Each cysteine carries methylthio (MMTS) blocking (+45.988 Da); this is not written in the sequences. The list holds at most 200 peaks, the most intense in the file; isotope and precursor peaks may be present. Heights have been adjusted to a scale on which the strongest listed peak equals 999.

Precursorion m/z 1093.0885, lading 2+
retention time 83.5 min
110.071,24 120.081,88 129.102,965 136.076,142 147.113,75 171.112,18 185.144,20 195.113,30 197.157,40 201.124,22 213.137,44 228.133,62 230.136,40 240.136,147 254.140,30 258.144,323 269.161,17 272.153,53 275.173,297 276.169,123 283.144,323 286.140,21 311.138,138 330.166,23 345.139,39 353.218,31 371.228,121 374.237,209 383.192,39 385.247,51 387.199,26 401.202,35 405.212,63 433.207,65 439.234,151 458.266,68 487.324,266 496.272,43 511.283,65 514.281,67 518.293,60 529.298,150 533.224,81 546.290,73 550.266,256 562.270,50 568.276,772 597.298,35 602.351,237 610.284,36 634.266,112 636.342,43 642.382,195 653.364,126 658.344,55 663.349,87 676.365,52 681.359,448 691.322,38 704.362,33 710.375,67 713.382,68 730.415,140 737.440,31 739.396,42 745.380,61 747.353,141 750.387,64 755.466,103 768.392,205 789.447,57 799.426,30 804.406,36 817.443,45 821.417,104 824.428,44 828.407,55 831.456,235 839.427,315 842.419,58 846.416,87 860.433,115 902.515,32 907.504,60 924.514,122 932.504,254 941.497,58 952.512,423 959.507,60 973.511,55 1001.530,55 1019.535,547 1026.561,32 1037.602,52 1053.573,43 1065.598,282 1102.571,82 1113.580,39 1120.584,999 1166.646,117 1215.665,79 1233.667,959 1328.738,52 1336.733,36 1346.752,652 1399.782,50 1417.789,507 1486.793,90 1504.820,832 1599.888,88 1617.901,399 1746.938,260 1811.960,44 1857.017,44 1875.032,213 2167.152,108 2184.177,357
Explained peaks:
m/z 147.11: y1
m/z 275.17: y2
m/z 374.24: y3
m/z 487.32: y4
m/z 602.35: y5
m/z 730.42: y6
m/z 831.46: y7
m/z 932.50: y8
m/z 1019.54: y9
m/z 1120.58: y10
m/z 1233.67: y11
m/z 1346.75: y12
m/z 1417.79: y13
m/z 1504.82: y14
m/z 1617.90: y15
m/z 1746.94: y16
m/z 1875.03: y17
m/z 311.14: b2
m/z 439.23: b3
m/z 568.28: b4
m/z 681.36: b5
m/z 768.39: b6
m/z 839.43: b7
m/z 952.51: b8
m/z 1065.60: b9
m/z 1166.65: b10
m/z 129.10: y1-H2O
m/z 258.14: y2-NH3
m/z 713.38: y6-NH3
m/z 1001.53: y9-H2O
m/z 1102.57: y10-H2O
m/z 1215.67: y11-H2O
m/z 1328.74: y12-H2O
m/z 1399.78: y13-H2O
m/z 1599.89: y15-H2O
m/z 1857.02: y17-H2O
m/z 550.27: b4-H2O
m/z 663.35: b5-H2O
m/z 750.39: b6-H2O
m/z 821.42: b7-H2O
m/z 283.14: a2
m/z 653.36: a5
m/z 924.51: a8
m/z 1037.60: a9
m/z 201.12: int. LS
m/z 228.13: int. VQ
m/z 276.17: int. FK
m/z 330.17: int. ELS
m/z 345.14: int. TQD
m/z 353.22: int. KEL-H2O
m/z 371.23: int. KEL
m/z 385.25: int. LSAL
m/z 387.20: int. FKE-H2O
m/z 401.20: int. ELSA
m/z 405.21: int. FKE
m/z 518.29: int. FKEL
m/z 120.08: immonium F
m/z 136.08: immonium Y
Leading candidate: YFKELSALLTSTTQDLVQK
Confidence in the match: secure, 99%
Chemical formula: C99H161N23O32
Calculated monoisotopic mass: 2184.1678 Da
Explained intensity: 78%
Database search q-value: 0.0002
Protein: Type-4 ice-structuring protein LS-12-like (AOXY_G28170, A0AAD8CN97)
Location: 40-58
Observed mass: 2184.162 Da

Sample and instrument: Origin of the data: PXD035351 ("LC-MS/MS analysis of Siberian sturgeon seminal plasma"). Sample organism: Acipenser baerii. Sample conditions: material: seminal plasma; treatment: LH-RH injection. Digestion: trypsin. Acquisition was done on Orbitrap Exploris 480.